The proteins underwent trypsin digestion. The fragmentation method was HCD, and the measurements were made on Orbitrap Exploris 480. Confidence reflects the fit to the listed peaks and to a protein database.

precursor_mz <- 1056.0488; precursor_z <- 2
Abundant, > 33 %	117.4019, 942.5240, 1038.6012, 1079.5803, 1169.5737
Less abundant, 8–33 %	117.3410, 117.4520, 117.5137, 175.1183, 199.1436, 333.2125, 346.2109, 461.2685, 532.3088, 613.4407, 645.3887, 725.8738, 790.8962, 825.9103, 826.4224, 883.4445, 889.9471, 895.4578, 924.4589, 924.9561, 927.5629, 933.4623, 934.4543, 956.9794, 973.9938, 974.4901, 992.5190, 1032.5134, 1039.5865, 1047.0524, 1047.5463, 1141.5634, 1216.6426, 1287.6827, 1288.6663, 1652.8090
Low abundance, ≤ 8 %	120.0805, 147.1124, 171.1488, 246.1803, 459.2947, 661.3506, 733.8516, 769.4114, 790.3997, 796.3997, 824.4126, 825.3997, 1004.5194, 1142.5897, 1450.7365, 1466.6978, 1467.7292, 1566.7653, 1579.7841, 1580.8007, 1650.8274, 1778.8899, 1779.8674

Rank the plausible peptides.
VVFLSDYAHHPAEIAQSVK
Probability: 0.99

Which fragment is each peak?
{"120.0805": "F immonium", "147.1124": "y(1)", "171.1488": "a(2)", "199.1436": "b(2)", "246.1803": "y(2)", "333.2125": "y(3)", "346.2109": "b(3)", "459.2947": "b(4)", "461.2685": "y(4)", "532.3088": "y(5)", "645.3887": "y(6)", "661.3506": "b(6)", "725.8738": "y(13)++", "733.8516": "b(13)++", "790.3997": "b(14)++", "790.8962": "b(14)++ isotope", "824.4126": "b(7)", "825.9103": "b(15)++", "883.4445": "y(16)++", "889.9471": "b(16)++", "895.4578": "b(8)", "924.4589": "b(17)-H2O++", "924.9561": "b(17)-NH3++", "933.4623": "b(17)++", "942.5240": "y(9)", "956.9794": "y(17)++", "973.9938": "b(18)-H2O++", "974.4901": "b(18)-NH3++", "1004.5194": "a(9)", "1032.5134": "b(9)", "1047.0524": "p-H2O++", "1047.5463": "p-NH3++", "1079.5803": "y(10)", "1169.5737": "b(10)", "1216.6426": "y(11)", "1287.6827": "y(12)", "1450.7365": "y(13)", "1466.6978": "b(13)", "1579.7841": "b(14)", "1580.8007": "b(14) isotope", "1650.8274": "b(15)", "1652.8090": "y(15)", "1778.8899": "b(16)"}

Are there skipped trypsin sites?
No.

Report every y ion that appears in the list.
y1, y2, y3, y4, y5, y6, y9, y10, y11, y12, y13, y15, y16 and y17.

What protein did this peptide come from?
UDP-N-acetylmuramate--L-alanine ligase (murC, A0A6N2X378, Bacteroides intestinalis), residues 327 to 345.

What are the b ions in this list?
b2, b3, b4, b6, b7, b8, b9, b10, b13, b14, b15, b16 and b17.